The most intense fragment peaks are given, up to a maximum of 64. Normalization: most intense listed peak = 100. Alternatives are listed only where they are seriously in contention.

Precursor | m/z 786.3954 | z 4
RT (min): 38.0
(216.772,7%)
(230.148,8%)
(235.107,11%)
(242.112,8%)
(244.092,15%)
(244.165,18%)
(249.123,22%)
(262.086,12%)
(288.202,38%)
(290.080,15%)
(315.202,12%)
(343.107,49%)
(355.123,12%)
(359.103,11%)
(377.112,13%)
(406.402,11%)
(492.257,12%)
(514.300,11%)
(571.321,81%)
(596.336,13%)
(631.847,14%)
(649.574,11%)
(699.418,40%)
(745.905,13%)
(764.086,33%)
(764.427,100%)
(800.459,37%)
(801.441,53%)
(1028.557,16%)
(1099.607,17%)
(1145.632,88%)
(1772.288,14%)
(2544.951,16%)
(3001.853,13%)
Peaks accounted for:
y2+ 288.20
y4+ 514.30
y5+ 571.32
y6+ 699.42
y7+ 800.46
y9+ 1028.56
y10+ 1099.61
y21++ 1145.63
y21+++ 764.09
b3-H2O+ 343.11
internal TK 230.15
internal SF 235.11
internal PGS 242.11
internal C[Carbamidomethyl]E-CO 262.09
internal C[Carbamidomethyl]E 290.08
internal C[Carbamidomethyl]ES-H2O 359.10
internal C[Carbamidomethyl]ES 377.11
internal PGSIH 492.26
Top hit: EAC[Carbamidomethyl]ESFEPGSIHYRPVAIALDTKGPEIR
Conf.: 90%
Mods: carbamidomethylation on C3; Chemical formula: C138H216N38O44S; Monoisotopic mass: 3141.5553 Da; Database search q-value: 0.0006; Precursor neutral mass: 3141.552 Da; Order not shown by the fragments: E1-E7, P8-I18, L20-D21, P25-E26, I27-R28

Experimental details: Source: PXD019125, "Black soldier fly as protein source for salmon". Source species: Salmo salar. Sample conditions: material: skin mucus; time: 7 weeks of feeding. Protein digestion was performed with trypsin. Instrument used: Q Exactive. Fragmentation used: HCD.